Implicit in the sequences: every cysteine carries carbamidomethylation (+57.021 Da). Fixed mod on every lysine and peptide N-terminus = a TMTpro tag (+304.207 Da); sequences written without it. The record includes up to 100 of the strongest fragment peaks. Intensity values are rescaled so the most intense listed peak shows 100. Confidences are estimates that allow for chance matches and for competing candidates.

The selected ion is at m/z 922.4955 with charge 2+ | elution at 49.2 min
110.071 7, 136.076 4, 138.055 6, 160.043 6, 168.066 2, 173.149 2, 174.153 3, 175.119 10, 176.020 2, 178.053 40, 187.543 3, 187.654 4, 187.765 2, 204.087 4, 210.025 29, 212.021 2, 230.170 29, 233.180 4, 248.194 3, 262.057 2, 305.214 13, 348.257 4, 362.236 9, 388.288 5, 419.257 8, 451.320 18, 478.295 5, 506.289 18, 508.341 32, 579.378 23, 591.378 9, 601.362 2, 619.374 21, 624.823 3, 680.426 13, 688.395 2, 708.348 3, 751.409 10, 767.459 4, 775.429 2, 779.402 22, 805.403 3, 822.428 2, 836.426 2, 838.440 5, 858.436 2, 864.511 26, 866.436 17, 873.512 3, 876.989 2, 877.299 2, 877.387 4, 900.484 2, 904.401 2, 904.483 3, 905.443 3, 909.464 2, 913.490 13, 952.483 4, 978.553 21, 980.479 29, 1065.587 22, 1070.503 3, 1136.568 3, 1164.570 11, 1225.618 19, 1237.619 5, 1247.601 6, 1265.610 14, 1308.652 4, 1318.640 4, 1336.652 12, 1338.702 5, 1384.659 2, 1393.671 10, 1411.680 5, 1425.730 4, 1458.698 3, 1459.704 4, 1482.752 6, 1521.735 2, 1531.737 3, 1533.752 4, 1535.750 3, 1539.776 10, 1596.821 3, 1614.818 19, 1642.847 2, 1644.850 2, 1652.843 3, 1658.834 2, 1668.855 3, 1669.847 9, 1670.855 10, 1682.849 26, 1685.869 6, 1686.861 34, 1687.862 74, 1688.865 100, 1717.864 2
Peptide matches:
1) GGSLCSGGPSTAGK (high, 99%)
Calculated monoisotopic mass: 1842.9755 Da
Precursor mass error: +0.5 ppm
Matched intensity: 45%
Cleavages seen: 12 of 13
Protein match: E3 ubiquitin-protein ligase UBR3 (Ubr3, Q5U430)
Taxon: Mus musculus
Precursor neutral mass: 1842.976 Da
Fragment matches: 451.320 [y_1], 508.341 [y_2], 579.378 [y_3], 680.426 [y_4], 767.459 [y_5], 864.511 [y_6], 978.553 [y_8], 1065.587 [y_9], 1225.618 [y_10], 1338.702 [y_11], 1425.730 [y_12], 1482.752 [y_13], 362.236 [b_1], 419.257 [b_2], 506.289 [b_3], 619.374 [b_4], 779.402 [b_5], 866.436 [b_6], 980.479 [b_8], 1164.570 [b_10], 1265.610 [b_11], 1336.652 [b_12], 1393.671 [b_13], 601.362 [b_4-H2O], 905.443 [b_7-H2O], 1247.601 [b_11-H2O], 1318.640 [b_12-H2O], 478.295 [a_3], 591.378 [a_4], 751.409 [a_5], 838.440 [a_6], 952.483 [a_8], 1136.568 [a_10], 1237.619 [a_11], 1308.652 [a_12], 913.490 [precursor-H2O^2+], 305.214 [whole tag]

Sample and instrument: The study covers Acyrthosiphon pisum and Mus musculus. Recorded for this sample: material: tissue membrane protein fraction (pooled TMT mix of six tissues); tmt channels: kidney, heart, brain, liver, brown adipose tissue, white adipose tissue (2 replicates each), tissue mixture; extract: SDC-ACE enriched de-palmitoylated peptides; method: TMTpro labelling, high pH RP fractionation, Orbitrap Exploris 480, HCD; fraction: high pH fraction 05. The protease used was trypsin. The data were collected using HCD fragmentation.